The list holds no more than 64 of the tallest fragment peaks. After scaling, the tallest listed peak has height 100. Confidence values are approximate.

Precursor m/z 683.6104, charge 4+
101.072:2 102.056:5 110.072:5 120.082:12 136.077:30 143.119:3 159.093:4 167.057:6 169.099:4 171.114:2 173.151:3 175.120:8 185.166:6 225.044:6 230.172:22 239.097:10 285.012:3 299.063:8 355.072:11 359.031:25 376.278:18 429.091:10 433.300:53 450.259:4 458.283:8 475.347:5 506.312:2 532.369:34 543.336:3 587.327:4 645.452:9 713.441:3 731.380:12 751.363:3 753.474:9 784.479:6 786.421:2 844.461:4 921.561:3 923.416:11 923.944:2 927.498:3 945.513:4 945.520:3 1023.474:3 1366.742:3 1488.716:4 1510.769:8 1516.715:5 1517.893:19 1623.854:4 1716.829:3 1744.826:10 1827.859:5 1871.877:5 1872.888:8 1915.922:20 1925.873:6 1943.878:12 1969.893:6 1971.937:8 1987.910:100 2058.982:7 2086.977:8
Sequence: [TMT6plex]-LDESGITYIGAEVEAGDVLVGK[TMT6plex], carrying a potassium ion in place of a proton (+37.956 Da) at an undetermined site
Probability correct: 90%
Source protein: DNA-directed RNA polymerase subunit beta (rpoB, Q0K606)
Residues: 871-892
Species: Cupriavidus necator
Labelled peaks:
immonium E: 102.056
immonium Y: 136.077
internal-GI-CO: 143.119
internal-GI: 171.114
whole tag: 230.172
y1: 376.278
y2: 433.300
b2: 458.283
y3: 532.369
b3: 587.327
y4: 645.452
b5: 731.380
b6: 844.461
b7-H2O: 927.498
b7: 945.513
a12: 1488.716
y13: 1510.769
b12: 1516.715
y14: 1623.854
a14: 1716.829
b14: 1744.826
b16: 1872.888
b17-H2O: 1969.893
b17: 1987.910
a18: 2058.982
b18: 2086.977

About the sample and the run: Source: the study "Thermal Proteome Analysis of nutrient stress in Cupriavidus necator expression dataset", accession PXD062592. Taxon: Cupriavidus necator H16. Sample conditions: strain: H16; material: cells. Proteolysis: trypsin. The mass spectrometer used for acquisition was Q Exactive. Note that fragments of known charge are reported as if singly charged.